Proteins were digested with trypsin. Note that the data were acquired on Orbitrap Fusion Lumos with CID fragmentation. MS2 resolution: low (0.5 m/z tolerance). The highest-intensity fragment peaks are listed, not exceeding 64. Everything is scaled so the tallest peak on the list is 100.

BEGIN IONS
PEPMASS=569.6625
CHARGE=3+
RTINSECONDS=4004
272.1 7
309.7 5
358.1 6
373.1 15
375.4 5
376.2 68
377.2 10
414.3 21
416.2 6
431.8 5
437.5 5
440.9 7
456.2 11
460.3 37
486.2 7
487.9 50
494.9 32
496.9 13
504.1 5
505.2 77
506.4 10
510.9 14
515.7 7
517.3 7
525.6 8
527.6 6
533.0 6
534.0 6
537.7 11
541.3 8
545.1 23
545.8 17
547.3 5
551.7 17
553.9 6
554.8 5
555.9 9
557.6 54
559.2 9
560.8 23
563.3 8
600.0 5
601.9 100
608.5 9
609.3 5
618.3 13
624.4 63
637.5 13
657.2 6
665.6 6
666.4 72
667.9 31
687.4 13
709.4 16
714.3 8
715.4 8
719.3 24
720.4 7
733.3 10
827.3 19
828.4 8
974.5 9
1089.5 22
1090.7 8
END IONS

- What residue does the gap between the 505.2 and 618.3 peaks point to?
  The gap comes to 113.1. The residue that fits is leucine or isoleucine (L/I), residue mass 113.1.

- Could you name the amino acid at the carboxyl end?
  Lysine, K.

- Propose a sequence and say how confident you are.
  [+229.1629]-QQVELFDLEK[+229.1629], 99%

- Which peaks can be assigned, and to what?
  b8^2 (601.9), y2 (505.2), b9^2 (666.4), y1 (376.2), b6^2 (487.9), b7 (1089.5), b5^2 (414.3), b5 (827.3), y3 (618.3), y1+i (377.2), y4 (733.3), y2+i (506.4), b6 (974.5), b4 (714.3), b5+i (828.4), b7+i (1090.7), b2 (486.2), y5^2 (440.9), b1 (358.1), y3^2 (309.7), y5-18^2 (431.8)

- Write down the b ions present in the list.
  b1, b2, b4, b5, b6, b7, b8 and b9.

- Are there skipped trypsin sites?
  No site was missed.

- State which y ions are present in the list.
  y1, y2, y3, y4 and y5.

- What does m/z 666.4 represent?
  Peak m/z 666.4 -> b9^2: the first 9 residues (QQVELFDLE), charge 2+.